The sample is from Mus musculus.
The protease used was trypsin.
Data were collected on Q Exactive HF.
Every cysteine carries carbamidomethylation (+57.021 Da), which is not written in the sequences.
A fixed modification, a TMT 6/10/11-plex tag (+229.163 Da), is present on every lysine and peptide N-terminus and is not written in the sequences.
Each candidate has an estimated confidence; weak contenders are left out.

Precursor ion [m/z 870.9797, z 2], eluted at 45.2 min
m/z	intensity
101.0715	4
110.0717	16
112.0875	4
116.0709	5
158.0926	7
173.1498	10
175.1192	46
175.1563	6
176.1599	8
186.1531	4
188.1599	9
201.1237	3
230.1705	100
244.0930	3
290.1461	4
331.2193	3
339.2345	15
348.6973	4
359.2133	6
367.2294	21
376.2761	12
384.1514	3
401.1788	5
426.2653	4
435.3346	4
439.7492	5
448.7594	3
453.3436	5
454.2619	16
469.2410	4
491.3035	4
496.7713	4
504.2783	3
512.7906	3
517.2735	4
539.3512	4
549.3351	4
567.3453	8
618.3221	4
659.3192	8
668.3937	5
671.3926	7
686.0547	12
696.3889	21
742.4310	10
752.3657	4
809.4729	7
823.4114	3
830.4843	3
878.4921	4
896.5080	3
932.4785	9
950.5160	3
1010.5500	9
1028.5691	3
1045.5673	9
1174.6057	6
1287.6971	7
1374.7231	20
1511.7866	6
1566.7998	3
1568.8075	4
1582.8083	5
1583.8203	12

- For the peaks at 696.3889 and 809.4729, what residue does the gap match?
  Here the gap is 113.0840, a match for leucine or isoleucine (L/I) with its residue mass of 113.0841.

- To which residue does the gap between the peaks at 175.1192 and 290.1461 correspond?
  Here the gap is 115.0269, a match for aspartate (D) with its residue mass of 115.0269.

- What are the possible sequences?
  HSLELSNLTVQDR
Assignment confidence: firm, 99%
Alternative assignments: none in contention

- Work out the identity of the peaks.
  imm Q 101.0715 | imm H 110.0717 | imm R-NH3 112.0875 | y1-NH3 158.0926 | y1 175.1192 | int(SL) 201.1237 | tag ion 230.1705 | int(QD) 244.0930 | y2 290.1461 | a1 339.2345 | b1 367.2294 | y3-NH3 401.1788 | a2 426.2653 | b6-H2O^2 439.7492 | b6^2 448.7594 | b2 454.2619 | b7-H2O^2 496.7713 | y4 517.2735 | a3 539.3512 | b3-H2O 549.3351 | b3 567.3453 | y5 618.3221 | a4 668.3937 | b4 696.3889 | b5 809.4729 | b6-H2O 878.4921 | b6 896.5080 | y8 932.4785 | b7 1010.5500 | y9 1045.5673 | y10 1174.6057 | y11 1287.6971 | y12 1374.7231

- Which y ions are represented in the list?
  y1, y2, y4, y5, y8, y9, y10, y11 and y12.